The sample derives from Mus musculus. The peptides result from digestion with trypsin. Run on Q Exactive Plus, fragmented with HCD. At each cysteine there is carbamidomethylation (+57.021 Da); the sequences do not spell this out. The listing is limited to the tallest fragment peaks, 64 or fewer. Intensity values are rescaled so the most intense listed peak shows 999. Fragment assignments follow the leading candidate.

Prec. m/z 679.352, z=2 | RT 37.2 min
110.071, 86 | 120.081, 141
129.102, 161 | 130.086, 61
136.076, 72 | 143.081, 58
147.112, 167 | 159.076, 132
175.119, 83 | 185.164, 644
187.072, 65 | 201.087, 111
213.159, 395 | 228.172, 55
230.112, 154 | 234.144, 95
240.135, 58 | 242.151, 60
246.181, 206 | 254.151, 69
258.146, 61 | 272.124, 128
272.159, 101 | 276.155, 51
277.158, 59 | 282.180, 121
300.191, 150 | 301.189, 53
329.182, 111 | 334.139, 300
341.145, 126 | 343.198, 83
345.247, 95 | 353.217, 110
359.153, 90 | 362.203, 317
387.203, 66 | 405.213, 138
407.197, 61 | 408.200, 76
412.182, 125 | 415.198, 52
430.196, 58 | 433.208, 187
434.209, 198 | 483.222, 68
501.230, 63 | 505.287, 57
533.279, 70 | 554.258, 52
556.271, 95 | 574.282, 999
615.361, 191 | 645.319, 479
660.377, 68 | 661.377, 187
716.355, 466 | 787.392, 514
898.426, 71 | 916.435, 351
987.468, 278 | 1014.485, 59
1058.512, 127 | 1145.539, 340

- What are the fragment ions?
  147.112	y1
234.144	y2
362.203	y4
574.282	y6
645.319	y7
716.355	y8
787.392	y9
916.435	y10
987.468	y11
1058.512	y12
1145.539	y13
213.159	b2
300.191	b3
129.102	y1-H2O
130.086	y1-NH3
556.271	y6-H2O
898.426	y10-H2O
282.180	b3-H2O
353.217	b4-H2O
185.164	a2
143.081	int AA
159.076	int SA
201.087	int AE
230.112	int SAA
240.135	int AAP
254.151	int LSA-H2O
272.124	int AAE
272.159	int LSA
341.145	int APDG
343.198	int LSAA
359.153	int SAAE

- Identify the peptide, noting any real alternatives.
  VLSAAEAAAPDGASK (firm)

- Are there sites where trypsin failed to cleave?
  None present.